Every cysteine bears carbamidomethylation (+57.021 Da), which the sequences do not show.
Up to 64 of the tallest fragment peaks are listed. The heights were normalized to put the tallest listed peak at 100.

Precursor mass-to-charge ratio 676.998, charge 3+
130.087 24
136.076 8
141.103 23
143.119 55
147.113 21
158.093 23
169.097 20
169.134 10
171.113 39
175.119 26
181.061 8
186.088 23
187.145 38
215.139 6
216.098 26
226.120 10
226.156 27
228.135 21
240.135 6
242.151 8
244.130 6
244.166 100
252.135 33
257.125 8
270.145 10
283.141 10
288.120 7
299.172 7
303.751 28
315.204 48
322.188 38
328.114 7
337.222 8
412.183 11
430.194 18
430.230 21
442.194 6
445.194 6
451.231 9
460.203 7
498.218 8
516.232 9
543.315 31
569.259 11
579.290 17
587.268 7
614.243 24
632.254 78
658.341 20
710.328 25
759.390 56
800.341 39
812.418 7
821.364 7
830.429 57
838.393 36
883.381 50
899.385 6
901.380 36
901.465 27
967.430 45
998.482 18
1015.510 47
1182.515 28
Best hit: GDKESDPATINAATDLDAPK
Est. probability: 99%
Theoretical neutral mass: 2027.9647 Da
Matched intensity: 66%
Bond coverage: 13 of 19
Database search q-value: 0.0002
Precursor neutral mass: 2027.972 Da
Order not shown by the fragments: G1-E4, S5-D6, P7-A8, T9-I10
Peaks accounted for:
m/z 130.087: y1-NH3
m/z 141.103: int(PA-CO)
m/z 147.113: y1
m/z 158.093: int(NA-CO)
m/z 169.097: int(PA)
m/z 186.088: int(NA)
m/z 187.145: int(TI-CO)
m/z 215.139: int(TI)
m/z 226.156: y2-H2O
m/z 228.135: int(IN)
m/z 244.130: int(DK)
m/z 244.166: y2
m/z 252.135: int(PAT-H2O)
m/z 257.125: int(NAA)
m/z 270.145: int(PAT)
m/z 283.141: b3-H2O
m/z 288.120: int(ATD)
m/z 299.172: int(INA)
m/z 315.204: y3
m/z 412.183: b4-H2O
m/z 430.194: b4
m/z 430.230: y4
m/z 442.194: b9-H2O^2+
m/z 445.194: int(TDLD)
m/z 451.231: y9^2+
m/z 460.203: int(DKES)
m/z 543.315: y5
m/z 614.243: b6-H2O
m/z 632.254: b6
m/z 658.341: y6
m/z 759.390: y7
m/z 800.341: b8
m/z 812.418: y8-H2O
m/z 830.429: y8
m/z 883.381: b9-H2O
m/z 901.465: y9
m/z 998.482: y10-NH3
m/z 1015.510: y10
Probably mixed in: GISQEQMQEFR (2+), giving b2 171.113, y1 175.119, y2 322.188, y4 579.290, y5 710.328, y6 838.393, y7 967.430

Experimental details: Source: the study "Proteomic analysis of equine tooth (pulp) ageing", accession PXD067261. Derived from Equus caballus. Experimental condition: material: dental pulp of cheek tooth; extract: guanidine hydrochloride extract. Enzyme used for proteolysis: trypsin. The mass spectrometer used for acquisition was Q Exactive HF.